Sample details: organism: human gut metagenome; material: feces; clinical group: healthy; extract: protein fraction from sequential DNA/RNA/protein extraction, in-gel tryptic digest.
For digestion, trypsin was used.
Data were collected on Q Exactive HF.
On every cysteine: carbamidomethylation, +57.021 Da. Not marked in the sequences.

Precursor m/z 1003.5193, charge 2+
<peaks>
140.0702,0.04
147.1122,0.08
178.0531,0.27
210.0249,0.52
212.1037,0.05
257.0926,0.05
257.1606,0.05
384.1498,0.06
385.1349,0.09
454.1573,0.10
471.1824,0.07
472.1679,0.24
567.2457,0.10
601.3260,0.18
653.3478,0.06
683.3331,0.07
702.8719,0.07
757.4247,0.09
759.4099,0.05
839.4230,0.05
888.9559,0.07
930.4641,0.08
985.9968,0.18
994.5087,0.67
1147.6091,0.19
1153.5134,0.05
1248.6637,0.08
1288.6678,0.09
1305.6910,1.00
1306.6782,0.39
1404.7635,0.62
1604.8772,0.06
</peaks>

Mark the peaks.
147.1122 y1+; 601.3260 y6+; 757.4247 y7+; 1147.6091 y10+; 1248.6637 y11+; 1305.6910 y12+; 653.3478 y12++; 1404.7635 y13+; 702.8719 y13++; 1604.8772 y15+; 888.9559 y17++; 930.4641 b18++; 257.1606 y2-H2O+; 1288.6678 y12-NH3+; 212.1037 b2-H2O+; 384.1498 b4-H2O+; 385.1349 b4-NH3+; 471.1824 b5-H2O+; 472.1679 b5-NH3+; 683.3331 b7-H2O+; 994.5087 precursor-H2O++

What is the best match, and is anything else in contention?
  QTGDSIVGTNYIRPSAAQK 99%

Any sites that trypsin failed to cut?
The peptide contains none.